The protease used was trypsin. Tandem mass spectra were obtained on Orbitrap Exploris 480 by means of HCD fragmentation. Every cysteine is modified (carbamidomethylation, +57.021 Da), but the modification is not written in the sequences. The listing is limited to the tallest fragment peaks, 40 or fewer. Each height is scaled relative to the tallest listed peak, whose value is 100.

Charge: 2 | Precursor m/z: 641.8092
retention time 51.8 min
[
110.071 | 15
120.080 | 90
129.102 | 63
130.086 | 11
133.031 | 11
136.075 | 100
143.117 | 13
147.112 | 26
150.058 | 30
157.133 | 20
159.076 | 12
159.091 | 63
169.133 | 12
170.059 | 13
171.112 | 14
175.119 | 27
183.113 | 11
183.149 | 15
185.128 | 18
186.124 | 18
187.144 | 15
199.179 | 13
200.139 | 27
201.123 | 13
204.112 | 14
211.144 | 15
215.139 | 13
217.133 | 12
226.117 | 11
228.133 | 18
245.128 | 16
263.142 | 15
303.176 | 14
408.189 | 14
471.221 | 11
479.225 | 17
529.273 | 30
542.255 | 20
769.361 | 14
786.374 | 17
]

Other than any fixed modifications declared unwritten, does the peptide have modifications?
None to report.

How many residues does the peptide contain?
The peptide is 11 residues long.

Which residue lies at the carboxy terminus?
Methionine (M).

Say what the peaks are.
y1 +M = 150.058 | y2 +I = 263.142 | b2 +NL = 228.133 | b4 +DQ = 471.221 | b5 +A = 542.255 | b7 +PF = 786.374 | a2 = 200.139 | internal PFY = 408.189 | internal APFY = 479.225 | F immonium = 120.080 | Y immonium = 136.075

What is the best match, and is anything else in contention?
NLDQAPFYAIM (confidence 0.99)